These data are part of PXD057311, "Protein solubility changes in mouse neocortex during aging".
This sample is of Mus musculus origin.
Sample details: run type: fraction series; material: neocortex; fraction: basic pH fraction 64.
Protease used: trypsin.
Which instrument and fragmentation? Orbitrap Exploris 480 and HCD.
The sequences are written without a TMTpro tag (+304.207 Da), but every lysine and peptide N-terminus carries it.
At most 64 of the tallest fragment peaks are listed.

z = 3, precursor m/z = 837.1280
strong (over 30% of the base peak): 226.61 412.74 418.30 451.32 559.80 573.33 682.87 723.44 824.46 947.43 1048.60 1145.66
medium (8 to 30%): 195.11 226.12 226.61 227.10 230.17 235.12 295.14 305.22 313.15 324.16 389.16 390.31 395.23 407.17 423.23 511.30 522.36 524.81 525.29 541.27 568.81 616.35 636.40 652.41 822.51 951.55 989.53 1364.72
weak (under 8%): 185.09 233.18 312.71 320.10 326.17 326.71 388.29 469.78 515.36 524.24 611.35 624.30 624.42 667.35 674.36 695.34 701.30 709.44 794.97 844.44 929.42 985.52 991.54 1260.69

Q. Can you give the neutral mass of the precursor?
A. Neutral mass: 2508.362 Da; formula: (m/z − 1.00728) × 3.

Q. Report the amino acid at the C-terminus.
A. The residue is lysine (K).

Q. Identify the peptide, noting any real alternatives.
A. IPHGDPQSLDPPEVSNAK [near certain, 99%]

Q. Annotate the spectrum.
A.
  195.11 int(PP)
  226.12 int(PQ)
  227.10 int(PE)
  235.12 int(PH)
  295.14 int(PQS-H2O)
  305.22 intact tag
  313.15 int(PQS)
  324.16 int(PPE)
  326.17 int(LDP)
  326.71 b3++
  390.31 a1+
  407.17 int(PHGD)
  412.74 b5++
  418.30 b1+
  423.23 int(LDPP)
  451.32 y1+
  515.36 b2+
  522.36 y2+
  524.81 y7++
  525.29 b7++
  541.27 int(PQSLD)
  559.80 b8-H2O++
  568.81 b8++
  573.33 y8++
  616.35 b9-H2O++
  624.30 int(PPEVSN)
  624.42 a3+
  636.40 y3+
  652.41 b3+
  682.87 b10++
  709.44 b4+
  723.44 y4+
  822.51 y5+
  824.46 b5+
  844.44 b13++
  951.55 y6+
  1048.60 y7+
  1145.66 y8+
  1260.69 y9+
  1364.72 b10+

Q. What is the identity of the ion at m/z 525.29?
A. m/z: 525.29 | Ion: b7++ | Description: the first 7 residues (IPHGDPQ), charge 2+

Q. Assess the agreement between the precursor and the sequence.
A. Expected m/z 837.1229; deviation +6.1 ppm.

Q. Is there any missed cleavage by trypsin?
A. No missed cleavages.